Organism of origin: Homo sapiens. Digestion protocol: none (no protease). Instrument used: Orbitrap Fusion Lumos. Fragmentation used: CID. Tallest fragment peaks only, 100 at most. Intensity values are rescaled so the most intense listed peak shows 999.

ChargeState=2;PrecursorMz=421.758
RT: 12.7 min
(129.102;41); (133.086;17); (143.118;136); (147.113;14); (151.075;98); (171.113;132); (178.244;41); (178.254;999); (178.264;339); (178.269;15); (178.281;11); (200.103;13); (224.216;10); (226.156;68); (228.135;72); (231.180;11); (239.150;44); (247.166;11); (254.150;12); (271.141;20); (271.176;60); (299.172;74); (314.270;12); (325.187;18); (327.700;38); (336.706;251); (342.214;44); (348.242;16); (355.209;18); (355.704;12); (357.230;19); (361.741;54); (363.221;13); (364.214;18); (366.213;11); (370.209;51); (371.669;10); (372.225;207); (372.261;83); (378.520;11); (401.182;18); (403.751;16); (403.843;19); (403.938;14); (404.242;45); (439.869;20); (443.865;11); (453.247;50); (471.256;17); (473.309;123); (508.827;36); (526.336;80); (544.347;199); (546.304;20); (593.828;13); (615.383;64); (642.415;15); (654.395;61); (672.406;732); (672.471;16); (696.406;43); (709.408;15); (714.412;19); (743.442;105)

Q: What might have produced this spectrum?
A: VAGAATPKK
Match confidence: 99%

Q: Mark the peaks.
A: 129.102: y1-H2O, 143.118: a2, 147.113: y1, 171.113: b2, 200.103: int(AGA), 226.156: int(PK), 228.135: b3, 271.141: int(AGAA), 271.176: a4, 299.172: b4, 327.700: y7-H2O 2+, 336.706: y7 2+, 342.214: a5, 363.221: y8-H2O 2+, 370.209: b5, 372.225: y8 2+, 372.261: y3, 453.247: b6-H2O, 471.256: b6, 473.309: y4, 526.336: y5-H2O, 544.347: y5, 615.383: y6, 654.395: y7-H2O, 672.406: y7, 696.406: b8, 743.442: y8

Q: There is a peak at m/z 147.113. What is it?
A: The ion observed at m/z 147.113 is y1. It represents the last residue (K), charge 1+.